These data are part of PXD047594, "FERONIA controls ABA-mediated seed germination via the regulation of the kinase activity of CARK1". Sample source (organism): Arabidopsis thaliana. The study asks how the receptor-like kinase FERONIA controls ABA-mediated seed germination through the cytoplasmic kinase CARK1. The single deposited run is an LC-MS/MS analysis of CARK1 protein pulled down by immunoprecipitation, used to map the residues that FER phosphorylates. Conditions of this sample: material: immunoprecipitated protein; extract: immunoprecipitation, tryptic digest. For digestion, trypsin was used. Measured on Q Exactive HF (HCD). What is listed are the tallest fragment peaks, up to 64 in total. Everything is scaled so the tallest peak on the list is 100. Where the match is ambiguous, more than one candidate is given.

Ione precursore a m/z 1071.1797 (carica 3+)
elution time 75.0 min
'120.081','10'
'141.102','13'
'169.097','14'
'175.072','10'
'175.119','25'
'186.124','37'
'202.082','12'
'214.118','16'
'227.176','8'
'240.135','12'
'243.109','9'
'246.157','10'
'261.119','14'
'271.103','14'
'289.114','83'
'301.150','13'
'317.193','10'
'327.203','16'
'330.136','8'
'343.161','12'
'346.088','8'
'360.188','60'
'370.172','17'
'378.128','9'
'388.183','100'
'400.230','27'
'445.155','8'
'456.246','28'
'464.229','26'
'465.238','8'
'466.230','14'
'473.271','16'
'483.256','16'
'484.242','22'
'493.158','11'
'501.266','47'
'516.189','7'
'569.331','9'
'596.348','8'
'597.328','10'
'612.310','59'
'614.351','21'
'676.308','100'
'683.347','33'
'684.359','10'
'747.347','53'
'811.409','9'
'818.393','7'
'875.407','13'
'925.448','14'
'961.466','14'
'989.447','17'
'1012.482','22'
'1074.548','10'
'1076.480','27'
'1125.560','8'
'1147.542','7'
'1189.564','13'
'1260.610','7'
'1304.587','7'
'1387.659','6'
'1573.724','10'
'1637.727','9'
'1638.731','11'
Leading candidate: SSNVLLFDDDVAK[Carbamidomethyl]IADFDLSNQAPDM[Oxidation]AAR (confidence 45%) / SSNVLLFDD[Carbamidomethyl]DVAKIADFDLSNQAPDM[Oxidation]AAR (confidence 5%) / SSNVLLFDDD[Carbamidomethyl]VAKIADFDLSNQAPDM[Oxidation]AAR (confidence 5%) / SSNVLLFD[Carbamidomethyl]DDVAKIADFDLSNQAPDM[Oxidation]AAR (confidence 5%)
Precursor neutral mass: 3210.517 Da
Peak annotations, assuming the first: {"120.081": "immonium F", "141.102": "int. AP-CO", "169.097": "int. AP", "175.072": "b2", "175.119": "y1", "186.124": "int. NV-CO", "202.082": "int. SN", "214.118": "int. NV", "227.176": "int. LL", "243.109": "int. NQ", "246.157": "y2", "261.119": "a3", "271.103": "b3-H2O", "289.114": "b3", "301.150": "int. SNV", "317.193": "y3", "327.203": "int. NVL", "346.088": "int. DDD", "360.188": "a4", "370.172": "b4-H2O", "378.128": "int. FDD", "388.183": "b4", "400.230": "y4-CH4SO", "445.155": "int. DDDV", "464.229": "y4", "473.271": "a5", "483.256": "b5-H2O", "484.242": "b5-NH3", "493.158": "int. FDDD", "501.266": "b5", "597.328": "b6-NH3", "612.310": "y6-CH4SO", "614.351": "b6", "676.308": "y6", "683.347": "y7-CH4SO", "747.347": "y7", "811.409": "y8-CH4SO", "875.407": "y8", "925.448": "y9-CH4SO", "989.447": "y9", "1012.482": "y10-CH4SO", "1076.480": "y10", "1125.560": "y11-CH4SO", "1189.564": "y11", "1304.587": "y12", "1387.659": "y13-CH4SO", "1573.724": "y15-CH4SO", "1637.727": "y15", "1638.731": "y15 isotope"}